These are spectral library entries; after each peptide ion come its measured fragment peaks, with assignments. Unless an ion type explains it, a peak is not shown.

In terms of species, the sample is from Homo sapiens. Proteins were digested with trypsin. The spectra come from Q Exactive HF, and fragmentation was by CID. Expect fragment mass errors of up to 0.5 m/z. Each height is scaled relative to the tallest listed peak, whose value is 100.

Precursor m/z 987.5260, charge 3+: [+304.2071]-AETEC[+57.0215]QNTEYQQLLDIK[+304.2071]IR
417.44 90 y4 2+
505.34 23 b2
720.46 50 y3
721.46 23 y3 iso1
735.41 59 b4
797.68 52 y10 2+
833.59 69 y4
834.59 29 y4 iso1
895.40 25 b5
912.77 24 y12 2+
948.63 68 y5
949.65 29 y5 iso1
950.77 35 b13 2+
969.68 100 y13 2+
1023.51 40 b6
1024.60 29 b6 iso1
1061.66 68 y6
1062.66 32 y6 iso1
1137.51 29 b7
1174.82 45 y7
1175.74 24 y7 iso1
1284.82 31 y8-H2O or y18-NH3 2+
1302.89 29 y8
1337.58 27 b17 2+
1367.62 40 b9
1368.68 35 b9 iso1
1394.05 64 b18 2+
1430.86 23 y9
ID confidence: 99%